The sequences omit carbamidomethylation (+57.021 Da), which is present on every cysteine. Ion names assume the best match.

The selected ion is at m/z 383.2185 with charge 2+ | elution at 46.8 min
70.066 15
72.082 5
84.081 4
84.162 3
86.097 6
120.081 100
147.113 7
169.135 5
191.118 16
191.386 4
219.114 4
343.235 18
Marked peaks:
mz,ion
147.113,y1+
343.235,y3+
219.114,b2+
191.118,a2+
70.066,imm P
72.082,imm V
84.081,imm K-NH3
120.081,imm F
Best candidate: FAGFPVK
Confidence: probable
PTMs: none | Chemical formula: C39H56N8O8 | Calculated monoisotopic mass: 764.4221 Da | Error: +0.4 ppm | Matched intensity: 90% | Cleavages seen: 3 of 6 | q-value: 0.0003 | Residues whose order the peaks leave open: F1-A2, G3-F4, P5-V6

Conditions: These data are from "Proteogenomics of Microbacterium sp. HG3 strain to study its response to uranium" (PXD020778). The sample under study is from Microbacterium sp. Conditions of this sample: strain: HG3. Proteins were digested with trypsin. Acquisition instrument: Q Exactive HF.